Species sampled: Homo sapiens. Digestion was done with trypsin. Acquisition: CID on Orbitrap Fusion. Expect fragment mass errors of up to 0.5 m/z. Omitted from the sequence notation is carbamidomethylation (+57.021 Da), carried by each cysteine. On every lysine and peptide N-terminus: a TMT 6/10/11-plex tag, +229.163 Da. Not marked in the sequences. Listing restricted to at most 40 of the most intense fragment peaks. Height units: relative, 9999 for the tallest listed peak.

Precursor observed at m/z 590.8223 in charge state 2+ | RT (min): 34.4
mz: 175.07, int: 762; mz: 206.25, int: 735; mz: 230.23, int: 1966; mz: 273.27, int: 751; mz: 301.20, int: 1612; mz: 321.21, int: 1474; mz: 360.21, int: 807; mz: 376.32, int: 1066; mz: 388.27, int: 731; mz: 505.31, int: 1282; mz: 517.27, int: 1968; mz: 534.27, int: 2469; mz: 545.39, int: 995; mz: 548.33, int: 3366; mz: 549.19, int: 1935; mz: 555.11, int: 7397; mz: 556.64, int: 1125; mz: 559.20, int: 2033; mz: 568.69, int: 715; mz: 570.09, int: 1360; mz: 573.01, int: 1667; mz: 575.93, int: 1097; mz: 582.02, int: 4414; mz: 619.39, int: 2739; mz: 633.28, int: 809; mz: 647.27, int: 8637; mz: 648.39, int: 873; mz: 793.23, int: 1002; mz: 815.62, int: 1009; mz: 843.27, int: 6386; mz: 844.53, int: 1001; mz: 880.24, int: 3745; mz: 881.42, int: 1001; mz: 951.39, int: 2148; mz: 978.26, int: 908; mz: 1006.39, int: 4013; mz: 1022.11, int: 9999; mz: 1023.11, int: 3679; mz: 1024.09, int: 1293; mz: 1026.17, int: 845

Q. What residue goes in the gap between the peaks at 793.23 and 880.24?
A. The residue mass of serine (S) is 87.03, which matches the gap of 87.01.

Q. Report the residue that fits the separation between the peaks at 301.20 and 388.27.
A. Gap: 87.07 | Match: serine (S) | Residue mass: 87.03

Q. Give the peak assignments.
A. 175.07 [y1], 534.27 [y4], 633.28 [y5], 793.23 [y6], 880.24 [y7], 301.20 [b1], 388.27 [b2], 548.33 [b3], 647.27 [b4], 843.27 [b6], 1006.39 [b7], 321.21 [y2-NH3], 517.27 [y4-NH3], 273.27 [a1], 360.21 [a2], 582.02 [precursor-H2O^2], 648.39 [b4+i], 881.42 [y7+i]

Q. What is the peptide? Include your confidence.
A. ASCVPVYR, probability 99%

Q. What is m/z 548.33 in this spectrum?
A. m/z 548.33 is labelled b3, which refers to the first 3 residues (ASC), charge 1+.

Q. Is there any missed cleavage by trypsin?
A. No, none.